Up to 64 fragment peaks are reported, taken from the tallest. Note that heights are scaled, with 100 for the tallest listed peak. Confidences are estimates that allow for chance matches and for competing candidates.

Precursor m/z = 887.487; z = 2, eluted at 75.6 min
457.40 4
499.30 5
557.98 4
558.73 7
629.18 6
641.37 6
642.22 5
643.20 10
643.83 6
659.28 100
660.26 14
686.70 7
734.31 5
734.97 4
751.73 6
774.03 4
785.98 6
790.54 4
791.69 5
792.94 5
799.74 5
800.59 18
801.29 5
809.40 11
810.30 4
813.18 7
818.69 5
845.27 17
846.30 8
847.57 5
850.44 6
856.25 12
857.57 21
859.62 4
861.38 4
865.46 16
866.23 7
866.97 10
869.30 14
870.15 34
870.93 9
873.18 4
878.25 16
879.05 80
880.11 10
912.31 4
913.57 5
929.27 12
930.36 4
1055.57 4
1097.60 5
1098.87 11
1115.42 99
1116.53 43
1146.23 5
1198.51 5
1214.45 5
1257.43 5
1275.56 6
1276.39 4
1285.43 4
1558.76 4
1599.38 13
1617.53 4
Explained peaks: 659.28 (y6) | 1115.42 (b8) | 1116.53 (b8 isotope) | 800.59 (b13++ or b5) | 845.27 (y8) | 878.25 (precursor-H2O++) | 660.26 (y6 isotope) | 929.27 (b6) | 643.20 (b10++) | 846.30 (y8 isotope) | 641.37 (y6-H2O) | 1275.56 (y12) | 1214.45 (b9) | 499.30 (b2) | 912.31 (b6-NH3) | 1285.43 (b10) | 930.36 (b6 isotope) | 1276.39 (y12 isotope)
Peptide call: [TMT6plex]-LRETAEADVASLNR
Match confidence: 99%
Other candidates: -
Mods: a TMT 6/10/11-plex tag on the N-terminus | Molecular formula: C71[13C]4H129N22[15N]O26

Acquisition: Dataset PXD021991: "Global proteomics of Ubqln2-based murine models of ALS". The study's record names Homo sapiens and Mus musculus. Recorded for this sample: material: hippocampus; tmt channels: Ubqln2 knockout and wild type littermates mixed; method: TMT10-plex SPS-MS3, Orbitrap Fusion; fraction: 11. The digestion used trypsin. Ions fragmented via CID. Fragment m/z values are accurate only to about 0.5.